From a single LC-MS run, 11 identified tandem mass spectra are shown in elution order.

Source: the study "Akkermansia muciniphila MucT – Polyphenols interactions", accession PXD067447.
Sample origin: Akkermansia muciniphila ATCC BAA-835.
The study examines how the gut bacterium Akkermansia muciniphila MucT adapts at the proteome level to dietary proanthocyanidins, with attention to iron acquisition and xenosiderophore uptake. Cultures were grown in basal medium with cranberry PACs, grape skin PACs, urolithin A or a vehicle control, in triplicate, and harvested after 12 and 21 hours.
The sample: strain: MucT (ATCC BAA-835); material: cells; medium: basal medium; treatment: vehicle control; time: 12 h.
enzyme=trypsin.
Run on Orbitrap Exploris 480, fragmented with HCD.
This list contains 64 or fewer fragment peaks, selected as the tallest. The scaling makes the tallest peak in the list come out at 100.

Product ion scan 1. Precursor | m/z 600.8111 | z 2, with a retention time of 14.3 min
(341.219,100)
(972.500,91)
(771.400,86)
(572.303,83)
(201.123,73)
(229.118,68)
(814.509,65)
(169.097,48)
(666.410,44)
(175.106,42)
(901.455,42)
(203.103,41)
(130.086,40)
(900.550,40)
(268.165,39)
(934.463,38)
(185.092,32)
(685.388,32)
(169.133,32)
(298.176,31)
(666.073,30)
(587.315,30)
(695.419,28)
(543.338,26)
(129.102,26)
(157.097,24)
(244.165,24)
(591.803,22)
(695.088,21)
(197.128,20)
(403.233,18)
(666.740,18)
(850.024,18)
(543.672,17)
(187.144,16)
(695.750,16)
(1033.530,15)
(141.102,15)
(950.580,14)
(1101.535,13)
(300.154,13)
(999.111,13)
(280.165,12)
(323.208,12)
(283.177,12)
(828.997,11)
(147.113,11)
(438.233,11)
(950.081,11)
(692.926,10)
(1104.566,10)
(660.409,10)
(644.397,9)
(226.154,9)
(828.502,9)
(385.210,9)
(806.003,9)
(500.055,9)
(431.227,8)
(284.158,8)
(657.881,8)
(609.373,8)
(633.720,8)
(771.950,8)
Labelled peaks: 147.11 [y1], 572.30 [y6], 685.39 [y7], 901.46 [y9], 972.50 [y10], 1101.54 [y11], 229.12 [b2], 300.15 [b3], 129.10 [y1-H2O], 130.09 [y1-NH3], 201.12 [a2], 591.80 [precursor-H2O 2+]
Best hit: VEASELPAEGAK
Confidence: confident
Close rivals: none in contention
Calculated mass: 1199.6034 Da
Bonds covered: 6 of 11
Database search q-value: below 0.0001
Order not shown by the fragments: S4-E5, P7-A11

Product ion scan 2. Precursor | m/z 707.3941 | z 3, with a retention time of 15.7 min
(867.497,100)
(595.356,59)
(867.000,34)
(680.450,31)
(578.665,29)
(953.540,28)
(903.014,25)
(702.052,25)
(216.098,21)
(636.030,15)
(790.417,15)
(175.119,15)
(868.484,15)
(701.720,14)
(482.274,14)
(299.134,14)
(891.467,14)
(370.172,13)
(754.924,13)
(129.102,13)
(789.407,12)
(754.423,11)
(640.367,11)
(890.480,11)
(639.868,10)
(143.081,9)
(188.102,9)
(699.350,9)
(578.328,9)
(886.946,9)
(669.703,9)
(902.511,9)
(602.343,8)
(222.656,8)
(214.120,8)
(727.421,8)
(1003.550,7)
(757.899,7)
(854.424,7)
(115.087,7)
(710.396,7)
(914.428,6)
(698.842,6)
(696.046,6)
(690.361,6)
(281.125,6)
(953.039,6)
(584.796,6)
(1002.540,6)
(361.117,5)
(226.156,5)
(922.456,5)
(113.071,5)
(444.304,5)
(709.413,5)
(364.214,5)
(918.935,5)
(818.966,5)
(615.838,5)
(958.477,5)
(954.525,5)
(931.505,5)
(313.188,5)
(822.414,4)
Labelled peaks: 175.12 [y1], 444.30 [y3], 222.66 [y3 2+], 727.42 [y6], 364.21 [y6 2+], 639.87 [y12 2+], 754.42 [y14 2+], 867.00 [y16 2+], 902.51 [y17 2+], 953.04 [y18 2+], 216.10 [b2], 709.41 [y6-H2O], 710.40 [y6-NH3], 299.13 [b3-H2O], 370.17 [b4-H2O], 922.46 [b9-NH3], 188.10 [a2], 701.72 [precursor-NH3 3+], 214.12 [int(AAA)], 640.37 [y12 2+ isotope], 702.05 [precursor-NH3 3+ isotope], 754.92 [y14 2+ isotope]
Best hit: NTTAPKTQPLAAAQPADLRR
Confidence: fairly confident
Close rivals: none in contention
Calculated mass: 2119.1498 Da
Bonds covered: 8 of 19
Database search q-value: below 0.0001
Order not shown by the fragments: N1-T2, P5-K6, T7-Q8, P9-Q14, P15-D17, L18-R19

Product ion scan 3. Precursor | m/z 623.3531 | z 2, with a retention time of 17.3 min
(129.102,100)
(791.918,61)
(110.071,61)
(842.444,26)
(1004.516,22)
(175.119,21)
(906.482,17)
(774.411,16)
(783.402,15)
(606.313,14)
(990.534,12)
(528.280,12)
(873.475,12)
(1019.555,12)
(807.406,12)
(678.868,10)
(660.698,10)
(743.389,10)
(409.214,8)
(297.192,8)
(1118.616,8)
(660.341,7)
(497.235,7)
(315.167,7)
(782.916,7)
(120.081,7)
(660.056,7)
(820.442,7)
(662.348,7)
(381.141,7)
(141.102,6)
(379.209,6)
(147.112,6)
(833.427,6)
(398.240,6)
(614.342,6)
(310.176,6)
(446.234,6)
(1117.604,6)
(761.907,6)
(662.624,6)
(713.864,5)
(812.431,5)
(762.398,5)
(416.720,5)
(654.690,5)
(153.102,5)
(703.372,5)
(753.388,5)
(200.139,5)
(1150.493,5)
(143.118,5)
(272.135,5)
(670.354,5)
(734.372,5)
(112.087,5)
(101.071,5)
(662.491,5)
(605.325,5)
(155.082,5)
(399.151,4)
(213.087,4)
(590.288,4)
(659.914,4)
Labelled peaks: 175.12 [y1], 590.29 [y5], 703.37 [y6], 774.41 [y7], 873.48 [y8], 1004.52 [y9], 1117.60 [y10], 614.34 [precursor-H2O 2+], 101.07 [imm Q], 112.09 [imm R-NH3], 1118.62 [y10 isotope]
Best hit: KIMVAITQEGR
Confidence: fairly confident
Close rivals: none in contention
Calculated mass: 1244.6911 Da
Bonds covered: 7 of 10
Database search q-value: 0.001
Order not shown by the fragments: T7-G10

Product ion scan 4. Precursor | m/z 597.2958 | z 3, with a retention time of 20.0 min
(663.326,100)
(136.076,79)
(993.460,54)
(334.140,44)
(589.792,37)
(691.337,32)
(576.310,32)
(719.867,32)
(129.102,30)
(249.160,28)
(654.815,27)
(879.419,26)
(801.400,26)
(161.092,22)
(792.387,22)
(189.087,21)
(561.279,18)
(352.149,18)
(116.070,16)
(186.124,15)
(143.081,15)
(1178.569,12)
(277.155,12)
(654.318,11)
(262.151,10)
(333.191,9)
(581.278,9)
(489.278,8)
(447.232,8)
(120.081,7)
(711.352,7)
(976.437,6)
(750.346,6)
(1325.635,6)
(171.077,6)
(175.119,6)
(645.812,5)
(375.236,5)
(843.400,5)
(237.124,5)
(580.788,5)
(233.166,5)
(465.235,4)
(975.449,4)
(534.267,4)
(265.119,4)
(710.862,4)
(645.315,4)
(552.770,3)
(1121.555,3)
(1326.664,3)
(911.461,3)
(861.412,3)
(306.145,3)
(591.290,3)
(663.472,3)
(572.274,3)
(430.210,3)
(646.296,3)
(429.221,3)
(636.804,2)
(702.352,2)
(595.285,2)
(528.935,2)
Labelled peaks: 175.12 [y1], 262.15 [y2], 375.24 [y3], 489.28 [y4], 576.31 [y5], 691.34 [y6], 792.39 [y7], 879.42 [y8], 993.46 [y9], 1121.56 [y10], 561.28 [y10 2+], 1178.57 [y11], 589.79 [y11 2+], 1325.64 [y12], 663.33 [y12 2+], 719.87 [y13 2+], 801.40 [y14 2+], 189.09 [b2], 352.15 [b3], 465.24 [b4], 911.46 [b8], 861.41 [y8-H2O], 975.45 [y9-H2O], 976.44 [y9-NH3], 552.77 [y10-NH3 2+], 580.79 [y11-H2O 2+], 581.28 [y11-NH3 2+], 654.32 [y12-H2O 2+], 654.82 [y12-NH3 2+], 710.86 [y13-H2O 2+], 711.35 [y13-NH3 2+], 171.08 [b2-H2O], 334.14 [b3-H2O], 161.09 [a2], 591.29 [precursor-H2O 3+], 186.12 [int(GK)], 237.12 [int(TY-CO)], 249.16 [int(YI-CO)], 265.12 [int(TY)], 277.16 [int(YI)], 333.19 [int(FGK)], 447.23 [int(FGKN)], 120.08 [imm F], 136.08 [imm Y]
Best hit: STYIFGKNSTDSNISR
Confidence: confident
Close rivals: none in contention
Calculated mass: 1788.8642 Da
Bonds covered: 14 of 15
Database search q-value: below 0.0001
Order not shown by the fragments: S1-T2

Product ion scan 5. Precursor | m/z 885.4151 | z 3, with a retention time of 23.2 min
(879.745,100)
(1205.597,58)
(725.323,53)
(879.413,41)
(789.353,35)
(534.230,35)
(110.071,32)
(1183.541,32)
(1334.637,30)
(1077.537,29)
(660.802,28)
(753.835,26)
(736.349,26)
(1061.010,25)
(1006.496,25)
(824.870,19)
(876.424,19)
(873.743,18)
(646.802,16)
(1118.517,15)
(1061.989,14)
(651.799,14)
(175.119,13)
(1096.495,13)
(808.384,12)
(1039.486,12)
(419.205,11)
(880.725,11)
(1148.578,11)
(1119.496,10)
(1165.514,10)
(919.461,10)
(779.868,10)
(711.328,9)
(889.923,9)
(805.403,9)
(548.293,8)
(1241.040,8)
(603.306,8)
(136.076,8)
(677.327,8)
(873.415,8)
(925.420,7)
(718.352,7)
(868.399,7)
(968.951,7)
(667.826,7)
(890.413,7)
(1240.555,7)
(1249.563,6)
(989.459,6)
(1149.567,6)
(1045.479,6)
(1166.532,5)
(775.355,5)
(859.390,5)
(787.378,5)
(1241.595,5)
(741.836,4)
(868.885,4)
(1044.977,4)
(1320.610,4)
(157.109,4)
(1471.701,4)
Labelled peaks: 175.12 [y1], 548.29 [y4], 677.33 [y5], 919.46 [y7], 1006.50 [y8], 1077.54 [y9], 1148.58 [y10], 1205.60 [y11], 603.31 [y11 2+], 1334.64 [y12], 667.83 [y12 2+], 1471.70 [y13], 736.35 [y13 2+], 779.87 [y14 2+], 808.38 [y15 2+], 889.92 [y16 2+], 968.95 [y18 2+], 1061.01 [y20 2+], 1249.56 [y23 2+], 419.21 [b3], 534.23 [b4], 718.35 [b6], 876.42 [b8], 1039.49 [b9], 1096.50 [b10], 1183.54 [b11], 1320.61 [b12], 660.80 [b12 2+], 725.32 [b13 2+], 753.84 [b14 2+], 789.35 [b15 2+], 824.87 [b16 2+], 868.40 [b17 2+], 925.42 [b18 2+], 989.46 [b19 2+], 1118.52 [b21 2+], 1240.56 [b23 2+], 157.11 [y1-H2O], 1241.04 [y23-NH3 2+], 787.38 [b7-H2O], 859.39 [b8-NH3], 1165.51 [b11-H2O], 1166.53 [b11-NH3], 651.80 [b12-H2O 2+], 1044.98 [b20-H2O 2+], 1045.48 [b20-NH3 2+], 879.41 [precursor-H2O 3+], 879.75 [precursor-NH3 3+], 110.07 [imm H], 136.08 [imm Y]
Best hit: RFDDALSAYGSHEGAASNKEEMLR
Confidence: confident
Close rivals: none in contention
Calculated mass: 2653.2191 Da
Bonds covered: 19 of 23
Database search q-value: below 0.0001
Order not shown by the fragments: F2-D3, A5-L6, S7-A8, M22-L23

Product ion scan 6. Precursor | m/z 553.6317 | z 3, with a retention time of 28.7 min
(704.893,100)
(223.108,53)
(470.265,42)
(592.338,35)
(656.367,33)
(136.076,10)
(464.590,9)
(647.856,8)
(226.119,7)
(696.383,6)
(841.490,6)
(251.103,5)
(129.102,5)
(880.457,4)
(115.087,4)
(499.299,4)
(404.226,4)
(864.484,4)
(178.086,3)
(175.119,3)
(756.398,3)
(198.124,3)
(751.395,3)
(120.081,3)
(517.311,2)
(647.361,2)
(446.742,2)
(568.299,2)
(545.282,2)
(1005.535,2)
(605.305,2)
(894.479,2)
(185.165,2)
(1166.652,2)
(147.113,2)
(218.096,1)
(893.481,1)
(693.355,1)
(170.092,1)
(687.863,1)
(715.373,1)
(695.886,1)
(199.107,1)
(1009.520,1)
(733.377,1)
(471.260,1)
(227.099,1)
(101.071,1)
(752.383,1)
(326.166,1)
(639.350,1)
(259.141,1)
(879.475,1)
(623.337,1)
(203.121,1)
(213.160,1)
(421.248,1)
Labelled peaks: 175.12 [y1], 404.23 [y3], 517.31 [y4], 841.49 [y7], 421.25 [y7 2+], 499.30 [y8 2+], 592.34 [y9 2+], 656.37 [y10 2+], 704.89 [y11 2+], 470.27 [y11 3+], 251.10 [b2], 259.14 [y2-NH3], 1166.65 [y9-NH3], 647.36 [y10-H2O 2+], 647.86 [y10-NH3 2+], 695.89 [y11-H2O 2+], 696.38 [y11-NH3 2+], 223.11 [a2], 198.12 [int(PQ-CO)], 226.12 [int(PQ)], 568.30 [int(PQWR)], 101.07 [imm Q], 136.08 [imm Y]
Best hit: SYPQWRPNLLQTR
Confidence: confident
Close rivals: none in contention
Calculated mass: 1657.8689 Da
Bonds covered: 8 of 12
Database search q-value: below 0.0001
Order not shown by the fragments: S1-Y2, P7-L9, Q11-T12

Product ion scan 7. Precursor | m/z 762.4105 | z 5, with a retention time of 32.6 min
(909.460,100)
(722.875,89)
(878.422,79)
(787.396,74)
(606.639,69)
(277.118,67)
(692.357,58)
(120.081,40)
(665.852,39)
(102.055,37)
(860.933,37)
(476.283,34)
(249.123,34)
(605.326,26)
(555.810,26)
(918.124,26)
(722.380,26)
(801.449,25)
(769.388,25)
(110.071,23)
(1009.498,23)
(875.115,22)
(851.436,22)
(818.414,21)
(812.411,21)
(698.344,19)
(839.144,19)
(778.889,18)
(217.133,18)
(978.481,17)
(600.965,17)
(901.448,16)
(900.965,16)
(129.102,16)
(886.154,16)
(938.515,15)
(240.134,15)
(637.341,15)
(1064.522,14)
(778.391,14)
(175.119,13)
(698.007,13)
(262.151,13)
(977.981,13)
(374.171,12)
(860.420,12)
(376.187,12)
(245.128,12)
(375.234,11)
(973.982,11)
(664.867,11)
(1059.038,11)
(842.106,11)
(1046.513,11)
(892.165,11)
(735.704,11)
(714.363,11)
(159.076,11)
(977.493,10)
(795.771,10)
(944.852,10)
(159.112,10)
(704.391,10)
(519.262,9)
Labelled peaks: 175.12 [y1], 262.15 [y2], 375.23 [y3], 476.28 [y4], 605.33 [y5], 692.36 [y6], 878.42 [y8], 977.49 [y9], 1064.52 [y10], 519.26 [b4], 801.45 [b21 3+], 839.14 [b22 3+], 245.13 [y2-NH3], 860.42 [y8-H2O], 1046.51 [y10-H2O], 240.13 [b2-H2O], 938.52 [b16-H2O 2+], 102.06 [a1], 110.07 [imm H], 120.08 [imm F]
Best hit: EKFNAVVNKIQELHDKGQPILIGTASVDASETLSR
Confidence: fairly confident
Close rivals: none in contention
Calculated mass: 3807.0167 Da
Bonds covered: 12 of 34
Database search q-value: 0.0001
Order not shown by the fragments: E1-N4, A5-L21, G23-A25, D28-A29

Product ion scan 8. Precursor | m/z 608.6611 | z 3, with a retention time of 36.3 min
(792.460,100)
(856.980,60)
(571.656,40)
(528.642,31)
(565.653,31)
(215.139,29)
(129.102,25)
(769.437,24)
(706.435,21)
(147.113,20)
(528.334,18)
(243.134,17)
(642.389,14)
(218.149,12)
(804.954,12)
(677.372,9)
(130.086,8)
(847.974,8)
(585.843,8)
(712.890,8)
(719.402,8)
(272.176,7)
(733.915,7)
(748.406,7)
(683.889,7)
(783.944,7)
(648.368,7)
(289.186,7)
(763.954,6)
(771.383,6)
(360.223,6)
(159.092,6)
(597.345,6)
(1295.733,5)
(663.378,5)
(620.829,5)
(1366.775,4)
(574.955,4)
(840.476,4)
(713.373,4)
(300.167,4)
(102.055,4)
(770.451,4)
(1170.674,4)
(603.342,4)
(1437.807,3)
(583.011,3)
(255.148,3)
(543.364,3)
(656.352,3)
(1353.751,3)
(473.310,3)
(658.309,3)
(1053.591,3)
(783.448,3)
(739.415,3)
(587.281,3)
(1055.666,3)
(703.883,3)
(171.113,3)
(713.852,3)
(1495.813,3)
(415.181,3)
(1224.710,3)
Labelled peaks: 147.11 [y1], 769.44 [y7], 1053.59 [y10], 300.17 [b2], 771.38 [b7], 129.10 [y1-H2O], 130.09 [y1-NH3], 272.18 [a2], 159.09 [imm W]
Best hit: WLSPMGVNGIPHAFAVK
Confidence: fairly confident
Close rivals: none in contention
Calculated mass: 1822.9552 Da
Bonds covered: 4 of 16
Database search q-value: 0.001
Order not shown by the fragments: W1-L2, S3-V7, N8-I10, P11-V16
Looks chimeric with: IEGDKLDLAREILAAAK, charge 3, m/z 609.35; its peaks: 218.15 [y2], 243.13 [b2], 289.19 [y3], 360.22 [y4], 415.18 [b4], 473.31 [y5]

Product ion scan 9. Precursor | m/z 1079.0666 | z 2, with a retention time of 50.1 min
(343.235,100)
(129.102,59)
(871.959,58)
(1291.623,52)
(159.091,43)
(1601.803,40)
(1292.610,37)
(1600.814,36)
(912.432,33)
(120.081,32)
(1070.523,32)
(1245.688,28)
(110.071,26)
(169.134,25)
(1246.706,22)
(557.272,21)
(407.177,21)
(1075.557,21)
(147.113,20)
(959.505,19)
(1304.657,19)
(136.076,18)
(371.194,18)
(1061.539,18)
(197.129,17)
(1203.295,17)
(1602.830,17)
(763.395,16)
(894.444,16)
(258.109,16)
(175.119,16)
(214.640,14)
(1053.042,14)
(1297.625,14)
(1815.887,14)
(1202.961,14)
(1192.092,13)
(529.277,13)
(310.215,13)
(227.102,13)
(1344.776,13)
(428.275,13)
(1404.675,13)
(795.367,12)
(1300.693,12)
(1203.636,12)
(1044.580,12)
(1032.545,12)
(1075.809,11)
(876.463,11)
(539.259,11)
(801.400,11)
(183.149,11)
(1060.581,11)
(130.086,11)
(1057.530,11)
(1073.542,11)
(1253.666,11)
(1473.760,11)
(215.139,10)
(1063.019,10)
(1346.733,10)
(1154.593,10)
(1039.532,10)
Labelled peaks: 147.11 [y1], 343.24 [y3], 1245.69 [y11], 1344.78 [y12], 407.18 [b3], 912.43 [b7], 1297.63 [b10], 129.10 [y1-H2O], 130.09 [y1-NH3], 310.22 [int(IPV)], 529.28 [int(DKVW)], 136.08 [imm Y], 159.09 [imm W]
Best hit: YGWYDKVWQAYAGLIPVK
Confidence: fairly confident
Close rivals: none in contention
Calculated mass: 2156.1095 Da
Bonds covered: 6 of 17
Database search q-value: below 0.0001
Order not shown by the fragments: Y1-W3, Y4-K6, W8-A10, Y11-I15, P16-V17

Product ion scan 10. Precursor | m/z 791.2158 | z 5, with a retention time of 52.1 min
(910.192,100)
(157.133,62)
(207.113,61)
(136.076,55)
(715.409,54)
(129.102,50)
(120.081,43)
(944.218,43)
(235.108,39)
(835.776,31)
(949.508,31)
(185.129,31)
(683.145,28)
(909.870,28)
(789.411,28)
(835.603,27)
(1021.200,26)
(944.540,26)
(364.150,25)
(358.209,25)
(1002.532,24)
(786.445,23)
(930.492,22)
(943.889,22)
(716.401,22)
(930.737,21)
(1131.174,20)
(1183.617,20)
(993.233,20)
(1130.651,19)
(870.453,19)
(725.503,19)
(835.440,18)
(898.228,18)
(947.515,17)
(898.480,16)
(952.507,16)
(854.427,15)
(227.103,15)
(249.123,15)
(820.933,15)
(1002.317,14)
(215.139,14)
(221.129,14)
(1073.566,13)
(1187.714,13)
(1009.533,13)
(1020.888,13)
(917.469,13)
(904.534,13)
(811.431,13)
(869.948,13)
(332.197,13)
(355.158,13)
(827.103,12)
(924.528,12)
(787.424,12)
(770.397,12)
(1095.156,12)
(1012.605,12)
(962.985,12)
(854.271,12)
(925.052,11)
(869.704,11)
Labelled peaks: 715.41 [y6], 358.21 [y6 2+], 786.45 [y7], 949.51 [y8], 952.51 [y17 2+], 1073.57 [y19 2+], 770.40 [y20 3+], 1183.62 [y21 2+], 789.41 [y21 3+], 827.10 [y22 3+], 235.11 [b2], 364.15 [b3], 207.11 [a2], 136.08 [imm Y]
Best hit: AYELCLAKPELLEIGYEIAGDRIEEAIYAPSKVER
Confidence: fairly confident
Close rivals: none in contention
Calculated mass: 3951.0340 Da
Bonds covered: 10 of 34
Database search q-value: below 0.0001
Order not shown by the fragments: A1-Y2, L4-E13, E17-I18, A19-I27, P30-R35

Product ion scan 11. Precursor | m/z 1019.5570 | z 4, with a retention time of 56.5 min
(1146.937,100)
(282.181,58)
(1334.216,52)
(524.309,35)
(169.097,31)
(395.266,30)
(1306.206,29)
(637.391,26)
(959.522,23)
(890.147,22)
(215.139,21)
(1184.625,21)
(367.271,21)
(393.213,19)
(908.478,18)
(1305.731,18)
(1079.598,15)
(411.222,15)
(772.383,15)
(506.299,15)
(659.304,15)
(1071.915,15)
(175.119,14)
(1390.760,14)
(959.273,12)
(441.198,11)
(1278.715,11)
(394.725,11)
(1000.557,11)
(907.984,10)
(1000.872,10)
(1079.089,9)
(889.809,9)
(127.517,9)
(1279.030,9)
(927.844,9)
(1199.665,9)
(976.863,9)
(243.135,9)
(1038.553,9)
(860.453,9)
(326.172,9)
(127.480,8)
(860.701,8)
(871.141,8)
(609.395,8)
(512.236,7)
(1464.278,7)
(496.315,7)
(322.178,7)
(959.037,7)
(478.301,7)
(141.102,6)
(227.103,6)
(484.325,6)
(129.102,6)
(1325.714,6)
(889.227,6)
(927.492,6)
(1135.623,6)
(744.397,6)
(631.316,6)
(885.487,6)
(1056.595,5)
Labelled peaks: 175.12 [y1], 394.73 [y6 2+], 631.32 [y10 2+], 907.98 [y15 2+], 1079.09 [y18 2+], 1135.62 [y19 2+], 1199.67 [y20 2+], 1334.22 [y23 2+], 889.81 [y23 3+], 1390.76 [y24 2+], 927.49 [y24 3+], 1464.28 [y25 2+], 1038.55 [y27 3+], 1146.94 [y30 3+], 1184.63 [y31 3+], 243.14 [b2], 411.22 [b4], 524.31 [b5], 637.39 [b6], 1325.71 [y23-NH3 2+], 322.18 [b3-H2O], 393.21 [b4-H2O], 506.30 [b5-H2O], 215.14 [a2], 496.32 [a5], 609.40 [a6], 141.10 [int(PA-CO)], 169.10 [int(PA)], 227.10 [int(PE)], 282.18 [int(LPA)], 326.17 [int(PEV)], 395.27 [int(LPAL)], 441.20 [int(PEVD)], 512.24 [int(PEVDA)], 659.30 [int(PEVDAF)], 890.15 [y23 3+ isotope], 908.48 [y15 2+ isotope], 1079.60 [y18 2+ isotope]
Best hit: ELPALLPEVDAFIGPDQITKLPEIITQVMDRTIQDR
Confidence: fairly confident
Close rivals: none in contention
Calculated mass: 4074.1711 Da
Bonds covered: 15 of 35
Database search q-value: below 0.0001
Order not shown by the fragments: E1-L2, P3-A4, P7-V9, D10-A11, G14-D16, T19-L21, P22-T26, Q27-D30, R31-D35